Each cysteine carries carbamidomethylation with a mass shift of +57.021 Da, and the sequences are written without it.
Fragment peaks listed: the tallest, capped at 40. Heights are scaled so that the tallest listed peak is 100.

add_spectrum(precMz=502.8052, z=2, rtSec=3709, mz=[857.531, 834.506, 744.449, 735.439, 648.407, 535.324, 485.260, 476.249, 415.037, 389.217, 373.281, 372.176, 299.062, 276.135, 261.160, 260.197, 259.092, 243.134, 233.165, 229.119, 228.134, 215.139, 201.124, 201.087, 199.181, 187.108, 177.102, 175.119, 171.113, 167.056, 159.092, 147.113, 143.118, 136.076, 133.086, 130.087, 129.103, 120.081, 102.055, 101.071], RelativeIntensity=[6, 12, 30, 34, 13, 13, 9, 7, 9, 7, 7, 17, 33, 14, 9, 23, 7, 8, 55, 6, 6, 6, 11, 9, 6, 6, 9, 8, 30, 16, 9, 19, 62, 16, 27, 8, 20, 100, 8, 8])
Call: FIEELLLK
Reliability: very strong, 98%
Modifications: none; Monoisotopic mass: 1003.5954 Da; Matched intensity: 44%; Cleavages seen: 5 of 7; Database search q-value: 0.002; Residues the ladder does not order: E3-L5
Labelled peaks:
147.113  y1
260.197  y2
373.281  y3
744.449  y6
857.531  y7
261.160  b2
129.103  y1-H2O
130.087  y1-NH3
233.165  a2
372.176  internal IEE
485.260  internal IEEL
102.055  Imm-E
120.081  Imm-F

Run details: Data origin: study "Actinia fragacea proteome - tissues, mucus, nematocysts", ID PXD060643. Sample species: Actinia fragacea. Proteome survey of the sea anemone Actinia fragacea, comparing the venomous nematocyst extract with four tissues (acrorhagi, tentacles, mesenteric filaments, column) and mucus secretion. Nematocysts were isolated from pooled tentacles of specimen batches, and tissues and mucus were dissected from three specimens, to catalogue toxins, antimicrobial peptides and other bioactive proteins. Sample conditions: extract: SDT buffer protein extract, trypsin digest. The peptides result from digestion with trypsin. MS2 spectra: HCD, acquired on Q Exactive HF.